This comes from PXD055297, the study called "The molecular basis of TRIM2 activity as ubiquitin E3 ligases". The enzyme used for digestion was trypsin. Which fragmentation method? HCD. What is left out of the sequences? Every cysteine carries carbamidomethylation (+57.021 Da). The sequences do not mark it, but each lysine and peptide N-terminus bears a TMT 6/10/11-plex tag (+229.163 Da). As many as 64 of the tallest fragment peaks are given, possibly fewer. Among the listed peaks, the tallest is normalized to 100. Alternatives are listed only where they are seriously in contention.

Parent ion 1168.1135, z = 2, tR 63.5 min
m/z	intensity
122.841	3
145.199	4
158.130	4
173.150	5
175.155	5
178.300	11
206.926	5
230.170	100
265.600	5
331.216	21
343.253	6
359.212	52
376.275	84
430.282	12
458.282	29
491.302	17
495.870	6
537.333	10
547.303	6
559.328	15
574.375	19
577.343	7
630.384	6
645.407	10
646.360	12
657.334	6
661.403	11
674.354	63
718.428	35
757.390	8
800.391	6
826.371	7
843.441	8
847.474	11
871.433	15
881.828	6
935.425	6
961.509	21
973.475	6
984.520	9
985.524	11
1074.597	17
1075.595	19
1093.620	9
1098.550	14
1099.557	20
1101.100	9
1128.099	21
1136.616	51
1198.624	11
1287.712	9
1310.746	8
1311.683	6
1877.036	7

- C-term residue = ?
  Lysine, written K.

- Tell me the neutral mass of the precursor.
  2334.212 Da, which is the difference m/z − 1.00728 multiplied by 2.

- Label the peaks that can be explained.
  376.28 = y1+ +K, 491.30 = y2+ +D, 661.40 = y4+ +GI, 718.43 = y5+ +G, 847.47 = y6+ +E, 961.51 = y7+ +N, 1074.60 = y8+ +I, 1287.71 = y10+ +NV, 359.21 = b1+ +E, 458.28 = b2+ +V, 559.33 = b3+ +T, 674.35 = b4+ +D, 935.43 = b6+ +M(ox)N, 757.39 = b5-CH4SO+, 871.43 = b6-CH4SO+, 984.52 = b7-CH4SO+, 331.22 = a1+, 430.28 = a2+, 646.36 = a4+, 230.17 = intact tag, 985.52 = b7-CH4SO+ isotope, 1075.60 = y8+ isotope

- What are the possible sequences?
  EVTDM(ox)NLNVINEGGIDK (high)

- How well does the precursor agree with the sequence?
  m/z (calc) = 1168.1144; error = -0.8 ppm.